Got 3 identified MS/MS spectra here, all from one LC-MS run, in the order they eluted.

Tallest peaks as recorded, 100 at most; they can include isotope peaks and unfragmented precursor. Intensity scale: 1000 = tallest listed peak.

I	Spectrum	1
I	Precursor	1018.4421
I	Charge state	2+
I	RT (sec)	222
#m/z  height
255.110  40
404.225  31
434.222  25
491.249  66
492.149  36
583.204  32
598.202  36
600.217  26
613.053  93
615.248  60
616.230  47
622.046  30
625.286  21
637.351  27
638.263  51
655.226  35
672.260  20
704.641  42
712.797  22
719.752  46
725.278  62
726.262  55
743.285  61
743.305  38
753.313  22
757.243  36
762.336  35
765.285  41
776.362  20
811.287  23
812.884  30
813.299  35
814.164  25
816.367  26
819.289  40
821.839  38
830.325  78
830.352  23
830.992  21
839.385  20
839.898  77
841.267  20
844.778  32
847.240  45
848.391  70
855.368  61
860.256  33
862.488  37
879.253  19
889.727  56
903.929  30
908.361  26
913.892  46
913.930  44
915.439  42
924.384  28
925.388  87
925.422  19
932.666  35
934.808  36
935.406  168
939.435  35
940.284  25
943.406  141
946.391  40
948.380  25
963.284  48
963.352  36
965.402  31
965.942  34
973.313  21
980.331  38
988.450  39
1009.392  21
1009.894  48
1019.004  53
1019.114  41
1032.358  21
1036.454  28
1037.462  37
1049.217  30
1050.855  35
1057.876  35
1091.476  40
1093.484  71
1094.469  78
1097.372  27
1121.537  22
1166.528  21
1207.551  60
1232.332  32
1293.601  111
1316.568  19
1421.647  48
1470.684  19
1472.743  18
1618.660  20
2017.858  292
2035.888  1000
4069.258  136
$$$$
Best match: DDQQQGASLGTSQDNSQTR
P(correct): 0.99
Modifications: none
Elemental formula: C77H126N28O37
Theoretical neutral mass: 2034.8839 Da
Explained intensity: 42%
Organism: Mus musculus
Fragment matches: 404.225: y(3), 491.249: y(4), 848.391: y(7), 935.406: y(8), 1036.454: y(9), 1093.484: y(10), 1293.601: y(12), 1421.647: y(14), 839.385: y(16) 2+, 615.248: b(5), 672.260: b(6), 743.305: b(7), 830.325: b(8), 943.406: b(9), 1316.568: b(13), 598.202: b(5)-NH3, 655.226: b(6)-NH3, 725.278: b(7)-H2O, 726.262: b(7)-NH3, 813.299: b(8)-NH3, 925.388: b(9)-H2O, 2035.888: precursor

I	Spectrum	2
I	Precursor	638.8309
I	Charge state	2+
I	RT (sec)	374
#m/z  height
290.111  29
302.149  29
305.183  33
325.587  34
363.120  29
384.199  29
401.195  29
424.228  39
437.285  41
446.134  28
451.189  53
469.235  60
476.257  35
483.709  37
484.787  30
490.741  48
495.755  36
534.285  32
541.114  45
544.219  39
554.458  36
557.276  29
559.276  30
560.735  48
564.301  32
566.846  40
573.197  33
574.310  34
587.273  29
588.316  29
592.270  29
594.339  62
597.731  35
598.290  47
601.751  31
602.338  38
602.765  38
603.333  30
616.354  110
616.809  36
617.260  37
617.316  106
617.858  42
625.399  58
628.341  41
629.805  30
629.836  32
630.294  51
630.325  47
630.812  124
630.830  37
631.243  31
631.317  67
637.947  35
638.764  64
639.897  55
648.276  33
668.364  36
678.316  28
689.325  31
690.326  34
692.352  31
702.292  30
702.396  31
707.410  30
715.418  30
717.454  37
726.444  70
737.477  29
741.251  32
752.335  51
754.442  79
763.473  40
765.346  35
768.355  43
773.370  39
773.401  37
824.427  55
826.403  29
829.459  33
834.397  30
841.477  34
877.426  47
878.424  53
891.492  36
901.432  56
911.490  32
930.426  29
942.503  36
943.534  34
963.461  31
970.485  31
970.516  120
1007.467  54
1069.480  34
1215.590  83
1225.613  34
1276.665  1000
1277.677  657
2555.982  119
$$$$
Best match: RIEILESEC(+57.02)K
P(correct): 0.90
Modifications: carbamidomethylation on C9
Elemental formula: C53H93N15O19S
Theoretical neutral mass: 1275.6493 Da
Explained intensity: 9%
Organism: Mus musculus
Fragment matches: 765.346: y(6), 878.424: y(7), 1007.467: y(8), 625.399: b(5), 754.442: b(6), 841.477: b(7), 970.516: b(8), 726.444: a(6)

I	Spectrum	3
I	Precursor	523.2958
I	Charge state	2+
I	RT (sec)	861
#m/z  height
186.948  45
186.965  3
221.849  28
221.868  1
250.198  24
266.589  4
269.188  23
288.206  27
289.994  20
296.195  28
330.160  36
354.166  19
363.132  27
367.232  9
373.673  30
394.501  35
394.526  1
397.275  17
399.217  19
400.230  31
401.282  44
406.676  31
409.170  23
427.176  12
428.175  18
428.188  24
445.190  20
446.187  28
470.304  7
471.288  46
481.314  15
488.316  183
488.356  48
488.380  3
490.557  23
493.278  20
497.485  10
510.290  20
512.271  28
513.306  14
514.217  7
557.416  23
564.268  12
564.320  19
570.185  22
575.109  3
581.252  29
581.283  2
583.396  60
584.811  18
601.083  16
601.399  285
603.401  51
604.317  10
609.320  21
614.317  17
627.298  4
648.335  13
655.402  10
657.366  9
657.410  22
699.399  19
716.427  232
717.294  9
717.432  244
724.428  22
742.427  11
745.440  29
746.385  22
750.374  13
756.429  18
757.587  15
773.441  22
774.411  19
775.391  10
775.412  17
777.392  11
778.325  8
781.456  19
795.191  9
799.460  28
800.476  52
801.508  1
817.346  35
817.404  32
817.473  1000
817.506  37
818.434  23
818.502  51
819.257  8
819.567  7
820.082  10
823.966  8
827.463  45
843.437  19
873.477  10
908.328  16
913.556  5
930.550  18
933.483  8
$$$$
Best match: DLTDISLLR
P(correct): 0.99
Modifications: none
Elemental formula: C45H80N12O16
Theoretical neutral mass: 1044.5815 Da
Explained intensity: 53%
Organism: Mus musculus
Fragment matches: 288.206: y(2), 401.282: y(3), 488.316: y(4), 601.399: y(5), 716.427: y(6), 817.473: y(7), 930.550: y(8), 330.160: b(3), 445.190: b(4), 470.304: y(4)-H2O, 471.288: y(4)-NH3, 583.396: y(5)-H2O, 699.399: y(6)-NH3, 799.460: y(7)-H2O, 400.230: y(7)-H2O 2+, 427.176: b(4)-H2O, 627.298: b(6)-H2O

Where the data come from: The analysed material came from Mus musculus. The sample: material: sperm; genotype: wild type; extract: urea lysate, trypsin digest. Cleaved with trypsin. Instrument used: timsTOF Pro.